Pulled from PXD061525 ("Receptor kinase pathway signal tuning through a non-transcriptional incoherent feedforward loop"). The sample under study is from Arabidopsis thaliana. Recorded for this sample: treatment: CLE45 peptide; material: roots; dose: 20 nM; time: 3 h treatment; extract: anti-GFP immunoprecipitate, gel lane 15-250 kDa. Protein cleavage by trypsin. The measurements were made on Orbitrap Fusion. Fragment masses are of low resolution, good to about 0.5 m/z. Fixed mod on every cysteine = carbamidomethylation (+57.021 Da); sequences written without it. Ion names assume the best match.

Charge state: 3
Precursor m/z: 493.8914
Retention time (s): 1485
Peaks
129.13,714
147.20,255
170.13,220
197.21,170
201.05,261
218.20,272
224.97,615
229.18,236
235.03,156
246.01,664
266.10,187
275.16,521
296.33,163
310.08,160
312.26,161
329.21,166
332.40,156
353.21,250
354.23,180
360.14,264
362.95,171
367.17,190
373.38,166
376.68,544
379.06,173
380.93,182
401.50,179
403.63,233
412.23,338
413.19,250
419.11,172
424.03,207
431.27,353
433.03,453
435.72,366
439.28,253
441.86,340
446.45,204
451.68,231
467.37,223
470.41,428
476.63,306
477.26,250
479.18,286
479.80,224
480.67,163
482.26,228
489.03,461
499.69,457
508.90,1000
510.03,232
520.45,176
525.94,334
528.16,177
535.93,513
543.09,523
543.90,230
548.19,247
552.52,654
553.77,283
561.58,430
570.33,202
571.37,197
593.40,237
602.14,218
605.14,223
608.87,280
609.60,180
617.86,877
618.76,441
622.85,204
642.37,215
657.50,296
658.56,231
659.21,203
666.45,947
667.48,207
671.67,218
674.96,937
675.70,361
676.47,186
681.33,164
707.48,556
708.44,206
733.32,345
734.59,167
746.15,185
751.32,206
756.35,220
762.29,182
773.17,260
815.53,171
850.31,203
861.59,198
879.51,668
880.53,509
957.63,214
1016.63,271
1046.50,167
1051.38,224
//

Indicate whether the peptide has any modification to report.
No, nothing to report.

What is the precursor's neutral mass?
(m/z − 1.00728) × 3 = 1478.652 Da.

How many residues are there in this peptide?
13 amino acid residues.

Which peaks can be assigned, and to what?
147.20  y1 +K
275.16  y2 +K
412.23  y3 +H
570.33  y5 +AS
707.48  y6 +H
879.51  y8 +GD
1016.63  y9 +H
508.90  y9++
552.52  y10++ +S
617.86  y11++ +M
674.96  y12++ +N
246.01  b2 +MN
773.17  b7
129.13  y1-H2O
360.14  b3-NH3
218.20  a2
482.26  y4-NH3 or b9-H2O++
708.44  y6 isotope

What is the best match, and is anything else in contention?
MNMSHGDHASHKK, firm, 99%

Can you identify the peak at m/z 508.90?
m/z 508.90 = y9++; the last 9 residues (HGDHASHKK), charge 2+.

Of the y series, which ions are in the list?
y1, y2, y3, y5, y6, y8, y9, y10, y11 and y12.

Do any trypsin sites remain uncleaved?
Cleavage did not occur after K12; the total is 1.